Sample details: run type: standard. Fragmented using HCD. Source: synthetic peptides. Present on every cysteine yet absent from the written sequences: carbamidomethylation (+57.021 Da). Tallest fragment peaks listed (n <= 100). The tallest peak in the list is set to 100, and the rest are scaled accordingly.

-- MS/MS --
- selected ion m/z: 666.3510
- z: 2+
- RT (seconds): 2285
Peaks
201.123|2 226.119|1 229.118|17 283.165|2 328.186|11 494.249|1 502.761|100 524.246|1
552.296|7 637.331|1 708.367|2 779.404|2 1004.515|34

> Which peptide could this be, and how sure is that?
DLVPQAAIEYGR
Reliability: 99%

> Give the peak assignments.
502.76 (y9(2+)), 1004.52 (y9), 229.12 (b2), 328.19 (b3), 552.30 (y10(2+)), 201.12 (a2), 708.37 (y6), 779.40 (y7), 226.12 (int. PQ), 637.33 (y5), 524.25 (y4), 494.25 (y9-17(2+))

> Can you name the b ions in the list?
b2 and b3.

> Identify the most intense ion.
The peak at m/z 502.761 is y9(2+): the last 9 residues (PQAAIEYGR), charge 2+.